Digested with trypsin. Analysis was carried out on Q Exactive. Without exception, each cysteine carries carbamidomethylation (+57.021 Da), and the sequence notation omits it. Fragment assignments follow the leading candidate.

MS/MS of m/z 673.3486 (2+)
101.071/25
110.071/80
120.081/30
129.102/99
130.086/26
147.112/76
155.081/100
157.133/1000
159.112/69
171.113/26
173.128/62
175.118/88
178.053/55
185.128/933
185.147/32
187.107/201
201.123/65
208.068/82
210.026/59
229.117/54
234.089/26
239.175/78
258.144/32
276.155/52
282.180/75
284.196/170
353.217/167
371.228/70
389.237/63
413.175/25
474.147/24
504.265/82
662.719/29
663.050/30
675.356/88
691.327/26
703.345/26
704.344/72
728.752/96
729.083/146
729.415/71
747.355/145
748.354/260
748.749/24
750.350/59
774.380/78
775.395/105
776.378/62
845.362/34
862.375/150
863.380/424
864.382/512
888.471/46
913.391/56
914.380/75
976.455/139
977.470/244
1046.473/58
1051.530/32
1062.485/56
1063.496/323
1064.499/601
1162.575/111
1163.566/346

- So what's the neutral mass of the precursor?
  Multiplying (m/z − 1.00728) by 2 gives a neutral mass of 1344.683 Da.

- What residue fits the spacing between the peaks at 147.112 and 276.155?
  The residue matching the gap of 129.043 is glutamate (E), residue mass 129.043.

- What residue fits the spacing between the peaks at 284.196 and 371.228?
  Observed difference: 87.032. Matching residue: serine (S). Residue mass: 87.032.

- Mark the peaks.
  {"y1+ +K": 147.112, "y2+ +E": 276.155, "y3+ +L": 389.237, "y4+ +D": 504.265, "y7+ +GGE": 747.355, "y8+ +D": 862.375, "y10+ +SI": 1062.485, "b2+ +AI": 185.128, "b3+ +V": 284.196, "b4+ +S": 371.228, "y1-H2O+": 129.102, "y1-NH3+": 130.086, "y2-H2O+": 258.144, "b4-H2O+": 353.217, "a2+": 157.133}

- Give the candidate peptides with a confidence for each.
  1. AIVSIDGGEDLEK (prob. 0.99)